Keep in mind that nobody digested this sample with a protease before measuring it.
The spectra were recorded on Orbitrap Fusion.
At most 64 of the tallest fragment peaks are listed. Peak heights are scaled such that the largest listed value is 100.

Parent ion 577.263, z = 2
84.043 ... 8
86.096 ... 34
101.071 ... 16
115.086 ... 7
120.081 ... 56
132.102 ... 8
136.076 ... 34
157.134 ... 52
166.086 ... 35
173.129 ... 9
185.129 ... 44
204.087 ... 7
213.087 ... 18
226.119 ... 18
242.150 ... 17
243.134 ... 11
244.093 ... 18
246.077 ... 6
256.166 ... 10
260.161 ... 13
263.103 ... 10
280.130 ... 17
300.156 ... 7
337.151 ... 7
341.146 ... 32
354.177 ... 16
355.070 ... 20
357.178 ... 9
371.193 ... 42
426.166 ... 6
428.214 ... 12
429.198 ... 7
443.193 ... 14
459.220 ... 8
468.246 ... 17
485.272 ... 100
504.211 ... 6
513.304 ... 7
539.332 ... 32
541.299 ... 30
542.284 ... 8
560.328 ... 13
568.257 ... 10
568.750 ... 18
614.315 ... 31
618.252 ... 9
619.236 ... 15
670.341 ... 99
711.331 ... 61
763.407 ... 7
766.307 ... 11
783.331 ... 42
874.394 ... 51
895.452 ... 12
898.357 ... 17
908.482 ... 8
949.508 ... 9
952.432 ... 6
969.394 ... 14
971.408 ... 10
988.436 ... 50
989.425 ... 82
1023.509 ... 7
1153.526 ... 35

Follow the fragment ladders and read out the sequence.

The neutral mass is 1152.511 Da for the 2+ precursor at m/z 577.263.

y series, read from the C-terminus, beginning at water plus a proton (19.018):
y1 166.086: +147.068 = F
y2 280.130: +114.044 = N
y3 443.193: +163.063 = Y
y(n) 783.331: +340.138 = a gap of unknown composition
y(n) 898.357: +115.026 = D
y(n) 969.394: +71.037 = A
Gap from the last y ion to MH+: 184.12 = a gap that may be A + L/I (this step gives no order)

In the b series, reading runs from the N-terminus and begins at a proton (1.007):
b2 185.129: +184.122 = a gap that may be A + L/I (this step gives no order)
b3 256.166: +71.037 = A
b4 371.193: +115.027 = D
b5 468.246: +97.053 = P
b7 711.331: +243.085 = a gap that may be D + Q, or E + N, or G + W (this step gives no order)
b8 874.394: +163.063 = Y
b9 988.436: +114.042 = N
From the final b ion to the whole peptide (MH+ minus water): 147.07 = F

Putting the steps together: {184.122}ADP{243.085}YNF. This is not a full sequence.

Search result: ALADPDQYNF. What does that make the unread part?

Gap 184.122 -> AL (184.121)
Gap 243.085 -> DQ (243.086)
Total: 1152.509 Da calculated, 1152.511 Da from the precursor.

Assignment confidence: confident, 99%
Fragment assignments: imm(Q-NH3) = 84.043 | imm(L/I) = 86.096 | imm(Q) = 101.071 | imm(F) = 120.081 | imm(Y) = 136.076 | a2 = 157.134 | y1 = 166.086 | b2 = 185.129 | int DP = 213.087 | int DQ = 244.093 | b3 = 256.166 | y2-NH3 = 263.103 | y2 = 280.130 | int LAD = 300.156 | int PDQ = 341.146 | b4 = 371.193 | y3-NH3 = 426.166 | y3 = 443.193 | b5 = 468.246 | int PDQY = 504.211 | precursor-H2O++ = 568.257 | precursor-NH3++ = 568.750 | int PDQYN = 618.252 | b7 = 711.331 | y6-NH3 = 766.307 | y6 = 783.331 | b8 = 874.394 | y7 = 898.357 | y8 = 969.394 | b9-NH3 = 971.408 | b9 = 988.436